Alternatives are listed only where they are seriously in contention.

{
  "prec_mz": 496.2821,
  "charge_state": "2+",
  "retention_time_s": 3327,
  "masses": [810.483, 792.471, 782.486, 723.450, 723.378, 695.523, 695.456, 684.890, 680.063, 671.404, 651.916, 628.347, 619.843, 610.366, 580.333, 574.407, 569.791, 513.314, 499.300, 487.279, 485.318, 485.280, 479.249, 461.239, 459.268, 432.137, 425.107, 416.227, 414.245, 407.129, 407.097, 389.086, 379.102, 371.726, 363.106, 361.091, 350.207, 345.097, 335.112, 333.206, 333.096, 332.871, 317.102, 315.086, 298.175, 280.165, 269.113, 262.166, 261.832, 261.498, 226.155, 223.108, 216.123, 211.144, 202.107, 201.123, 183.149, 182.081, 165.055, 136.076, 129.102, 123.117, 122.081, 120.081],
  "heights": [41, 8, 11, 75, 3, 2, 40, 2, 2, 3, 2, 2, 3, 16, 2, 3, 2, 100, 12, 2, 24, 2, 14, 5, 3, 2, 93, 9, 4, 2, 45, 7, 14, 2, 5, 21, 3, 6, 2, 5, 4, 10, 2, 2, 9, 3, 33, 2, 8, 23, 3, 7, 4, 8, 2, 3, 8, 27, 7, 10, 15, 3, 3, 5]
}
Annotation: y1 +Y (182.081) | y2 +S (269.113) | y4 +PL (479.249) | b4 (414.245) | b5 +V (513.314) | b6 +P (610.366) | b7 +L (723.450) | b8 +S (810.483) | y4-H2O (461.239) | b8-H2O (792.471) | a5 (485.318) | a7 (695.456) | a8 (782.486) | precursor-H2O 2+ (487.279) | internal PL-CO (183.149) | internal VT (201.123) | internal PL (211.144) | internal PLS-H2O (280.165) | internal PLS (298.175) | imm(Y) (136.076)
Peptide call: RVTGVPLSY
Probability: 0.99
Could also be: none in contention
PTMs: none | Elemental formula: C45H74N12O13 | Calculated monoisotopic mass: 990.5498 Da | Intensity explained: 55% | Source protein: DNA polymerase delta catalytic subunit (POLD1, P28340) | Species: Homo sapiens | Neutral mass: 990.550 Da | Order not fixed by the main ion series: R1-G4

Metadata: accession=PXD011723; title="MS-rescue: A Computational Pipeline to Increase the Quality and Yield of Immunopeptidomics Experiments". Source organism: Homo sapiens. Measurement was carried out with no protease digestion. Measurements were performed with Orbitrap Fusion Lumos as the instrument.